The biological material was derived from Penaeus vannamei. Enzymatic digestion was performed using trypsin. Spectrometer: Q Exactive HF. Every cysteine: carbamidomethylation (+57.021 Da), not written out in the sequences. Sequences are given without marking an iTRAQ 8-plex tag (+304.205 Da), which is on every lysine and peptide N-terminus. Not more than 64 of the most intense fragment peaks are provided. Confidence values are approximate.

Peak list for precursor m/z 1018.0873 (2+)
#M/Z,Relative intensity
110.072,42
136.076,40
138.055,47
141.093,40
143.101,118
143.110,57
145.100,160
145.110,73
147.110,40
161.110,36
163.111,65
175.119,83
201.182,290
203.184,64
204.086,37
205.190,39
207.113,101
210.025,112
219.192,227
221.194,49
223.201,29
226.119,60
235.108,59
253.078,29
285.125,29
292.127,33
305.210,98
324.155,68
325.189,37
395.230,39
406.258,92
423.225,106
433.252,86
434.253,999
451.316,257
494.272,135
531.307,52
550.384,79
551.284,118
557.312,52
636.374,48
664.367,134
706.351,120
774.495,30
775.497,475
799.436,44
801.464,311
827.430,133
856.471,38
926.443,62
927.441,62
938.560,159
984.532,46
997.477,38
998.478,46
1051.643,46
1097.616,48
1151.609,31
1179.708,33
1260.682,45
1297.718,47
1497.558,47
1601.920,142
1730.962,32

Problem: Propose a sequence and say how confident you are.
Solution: EPPEVQIYPQVK
Confidence: 0.99
Other possibilities: n/a

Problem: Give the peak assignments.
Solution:
451.316 y(1)+ +K
550.384 y(2)+ +V
775.497 y(4)+ +PQ
938.560 y(5)+ +Y
1051.643 y(6)+ +I
1179.708 y(7)+ +Q
1601.920 y(11)+
801.464 y(11)++
434.253 b(1)+ +E
531.307 b(2)+ +P
856.471 b(5)+ +PEV
984.532 b(6)+ +Q
1097.616 b(7)+ +I
1260.682 b(8)+ +Y
406.258 a(1)+
226.119 int(PQ)
324.155 int(PPE)
325.189 int(PQV)
423.225 int(PPEV)
551.284 int(PPEVQ)
664.367 int(PPEVQI)
136.076 immonium Y
305.210 cleaved tag

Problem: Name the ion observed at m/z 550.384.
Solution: Ion: y(2)+. m/z: 550.384. Corresponds to the last 2 residues (VK), charge 1+.

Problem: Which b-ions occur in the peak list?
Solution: b1, b2, b5, b6, b7 and b8.

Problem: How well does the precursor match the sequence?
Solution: The error is -0.5 ppm relative to the theoretical m/z of 1018.0878.

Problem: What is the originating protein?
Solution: Putative basement membrane-specific heparan sulfate proteoglycan core protein isoform X11 (C7M84_005268, A0A3R7SUV3), residues 994 to 1005.